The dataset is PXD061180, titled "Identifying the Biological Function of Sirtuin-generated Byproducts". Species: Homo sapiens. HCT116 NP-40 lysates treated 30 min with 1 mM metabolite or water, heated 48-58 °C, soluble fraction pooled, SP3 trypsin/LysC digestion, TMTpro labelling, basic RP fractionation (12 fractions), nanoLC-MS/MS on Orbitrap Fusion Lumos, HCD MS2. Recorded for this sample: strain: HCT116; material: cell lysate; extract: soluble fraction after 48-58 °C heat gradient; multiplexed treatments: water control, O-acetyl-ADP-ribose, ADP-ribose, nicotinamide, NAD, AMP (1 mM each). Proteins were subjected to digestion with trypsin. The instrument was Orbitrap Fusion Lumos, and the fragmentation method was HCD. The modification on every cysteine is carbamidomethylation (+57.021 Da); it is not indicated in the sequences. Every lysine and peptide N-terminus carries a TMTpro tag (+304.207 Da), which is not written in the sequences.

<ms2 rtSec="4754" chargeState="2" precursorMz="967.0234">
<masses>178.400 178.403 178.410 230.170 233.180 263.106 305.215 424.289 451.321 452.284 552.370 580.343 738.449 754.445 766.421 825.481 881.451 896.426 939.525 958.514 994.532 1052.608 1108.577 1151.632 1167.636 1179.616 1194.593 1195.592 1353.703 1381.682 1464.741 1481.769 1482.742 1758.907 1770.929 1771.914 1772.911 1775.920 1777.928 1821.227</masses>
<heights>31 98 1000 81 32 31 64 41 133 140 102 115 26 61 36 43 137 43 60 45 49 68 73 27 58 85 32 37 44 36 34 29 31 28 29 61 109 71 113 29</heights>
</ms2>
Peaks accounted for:
451.321	y1
552.370	y2
754.445	y3
825.481	y4
939.525	y5
1052.608	y6
1167.636	y7
1481.769	y9
452.284	b1
580.343	b2
766.421	b3
881.451	b4
994.532	b5
1108.577	b6
1179.616	b7
1381.682	b8
1482.742	b9
424.289	a1
1353.703	a8
958.514	parent-17(2+)
305.215	whole tag
Call: FQWDLNAW[+15.9949]TK, probability 75%
Neutral mass: 1932.032 Da